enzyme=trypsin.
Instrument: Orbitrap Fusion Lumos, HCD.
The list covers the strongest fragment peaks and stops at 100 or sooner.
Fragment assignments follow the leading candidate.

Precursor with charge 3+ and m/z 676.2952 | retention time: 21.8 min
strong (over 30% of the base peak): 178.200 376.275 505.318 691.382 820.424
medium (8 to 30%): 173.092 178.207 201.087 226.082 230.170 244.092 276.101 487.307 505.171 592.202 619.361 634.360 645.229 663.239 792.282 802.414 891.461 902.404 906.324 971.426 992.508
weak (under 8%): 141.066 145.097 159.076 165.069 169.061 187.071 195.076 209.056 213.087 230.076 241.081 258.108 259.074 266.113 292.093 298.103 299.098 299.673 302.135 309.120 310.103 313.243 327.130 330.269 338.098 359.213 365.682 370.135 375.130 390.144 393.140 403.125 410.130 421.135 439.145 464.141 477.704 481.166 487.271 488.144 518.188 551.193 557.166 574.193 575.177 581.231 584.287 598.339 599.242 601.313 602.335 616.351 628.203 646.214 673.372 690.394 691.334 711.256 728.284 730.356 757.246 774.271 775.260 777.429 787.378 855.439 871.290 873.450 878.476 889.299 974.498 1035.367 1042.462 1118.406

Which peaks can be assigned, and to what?
376.275 [y1+ +K(tmt)] | 505.318 [y2+ +E] | 634.360 [y3+ +E] | 691.382 [y4+ +G] | 820.424 [y5+ +E] | 891.461 [y6+ +A] | 992.508 [y7+ +T] | 276.101 [b2+ +M(ox)Q] | 390.144 [b3+ +N] | 505.171 [b4+ +D] | 592.202 [b5+ +S] | 663.239 [b6+ +A] | 792.282 [b7+ +E] | 906.324 [b8+ +N] | 1035.367 [b9+ +E] | 487.307 [y2-H2O+] | 616.351 [y3-H2O+] | 673.372 [y4-H2O+] | 802.414 [y5-H2O+] | 873.450 [y6-H2O+] | 974.498 [y7-H2O+] | 259.074 [b2-NH3+] | 488.144 [b4-NH3+] | 574.193 [b5-H2O+] | 575.177 [b5-NH3+] | 599.242 [b6-CH4SO+] | 645.229 [b6-H2O+] | 646.214 [b6-NH3+] | 728.284 [b7-CH4SO+] | 774.271 [b7-H2O+] | 775.260 [b7-NH3+] | 889.299 [b8-NH3+] | 1118.406 [b10-H2O+] | 141.066 [internal SA-H2O] | 145.097 [internal TA-CO] | 159.076 [internal SA] | 169.061 [internal EG-H2O] | 173.092 [internal TA] | 187.071 [internal EG] | 201.087 [internal AE] | 226.082 [internal EN-H2O] | 230.076 [internal ND] | 244.092 [internal EN] | 258.108 [internal AEG] | 302.135 [internal ETA] | 230.170 [tag ion]

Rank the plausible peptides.
  M(ox)QNDSAENETAEGEEK(tmt) (confident)

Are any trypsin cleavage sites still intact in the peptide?
No.